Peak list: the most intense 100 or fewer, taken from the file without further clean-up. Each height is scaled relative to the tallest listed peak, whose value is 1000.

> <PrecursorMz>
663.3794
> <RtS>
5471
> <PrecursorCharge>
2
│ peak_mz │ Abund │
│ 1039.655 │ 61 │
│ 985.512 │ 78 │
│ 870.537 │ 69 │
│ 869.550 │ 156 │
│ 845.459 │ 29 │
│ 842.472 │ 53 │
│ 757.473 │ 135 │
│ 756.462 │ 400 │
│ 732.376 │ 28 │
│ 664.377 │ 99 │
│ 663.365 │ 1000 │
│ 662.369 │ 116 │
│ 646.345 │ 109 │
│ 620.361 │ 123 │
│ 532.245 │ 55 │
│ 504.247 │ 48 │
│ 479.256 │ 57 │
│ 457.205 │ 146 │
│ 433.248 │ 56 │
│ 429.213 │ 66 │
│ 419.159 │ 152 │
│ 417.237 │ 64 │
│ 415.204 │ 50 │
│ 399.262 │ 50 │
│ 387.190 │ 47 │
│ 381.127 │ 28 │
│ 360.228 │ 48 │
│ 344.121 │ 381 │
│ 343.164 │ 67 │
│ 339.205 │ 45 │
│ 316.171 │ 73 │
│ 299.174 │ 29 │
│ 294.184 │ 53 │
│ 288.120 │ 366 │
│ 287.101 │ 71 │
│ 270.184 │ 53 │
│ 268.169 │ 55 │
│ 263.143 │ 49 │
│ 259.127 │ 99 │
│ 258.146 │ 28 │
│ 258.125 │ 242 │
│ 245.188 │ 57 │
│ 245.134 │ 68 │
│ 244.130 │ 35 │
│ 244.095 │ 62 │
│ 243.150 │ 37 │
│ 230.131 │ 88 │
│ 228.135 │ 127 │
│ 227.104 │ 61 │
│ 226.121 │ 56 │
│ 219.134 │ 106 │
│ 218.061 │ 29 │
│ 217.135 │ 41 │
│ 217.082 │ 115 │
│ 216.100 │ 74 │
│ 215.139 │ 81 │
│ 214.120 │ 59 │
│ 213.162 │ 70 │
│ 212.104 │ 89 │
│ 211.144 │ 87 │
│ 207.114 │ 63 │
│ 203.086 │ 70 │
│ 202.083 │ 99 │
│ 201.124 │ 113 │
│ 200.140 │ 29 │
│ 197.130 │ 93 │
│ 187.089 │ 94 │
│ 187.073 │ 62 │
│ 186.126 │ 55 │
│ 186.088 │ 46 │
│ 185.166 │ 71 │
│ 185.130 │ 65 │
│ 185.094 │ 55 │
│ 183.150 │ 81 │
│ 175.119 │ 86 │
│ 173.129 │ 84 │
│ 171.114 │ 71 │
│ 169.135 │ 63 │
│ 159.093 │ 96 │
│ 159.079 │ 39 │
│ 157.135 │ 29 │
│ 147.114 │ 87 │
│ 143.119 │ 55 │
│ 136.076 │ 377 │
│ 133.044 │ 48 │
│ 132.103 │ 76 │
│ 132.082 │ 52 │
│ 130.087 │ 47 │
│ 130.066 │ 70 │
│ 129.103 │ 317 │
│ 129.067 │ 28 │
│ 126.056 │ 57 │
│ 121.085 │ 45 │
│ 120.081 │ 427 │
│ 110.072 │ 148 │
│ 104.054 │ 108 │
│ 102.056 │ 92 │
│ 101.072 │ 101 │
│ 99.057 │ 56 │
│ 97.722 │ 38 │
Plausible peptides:
1. (carb)-DQGIIPGIKVDK	35%
Neutral mass: 1324.744 Da
Labelled peaks: 147.114 y1, 756.462 y7, 869.550 y8, 1039.655 y10, 287.101 b2, 344.121 b3, 457.205 b4, 129.103 y1-H2O, 130.087 y1-NH3, 244.130 y2-H2O, 429.213 a4, 101.072 Imm-Q

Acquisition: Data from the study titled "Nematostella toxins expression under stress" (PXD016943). Organism: Nematostella vectensis. Sample details: material: whole polyps (3 females pooled); strain: North Carolina population; treatment: control (20 °C, normal conditions). The enzyme used for digestion was trypsin. Instrument and fragmentation method: Q Exactive, HCD.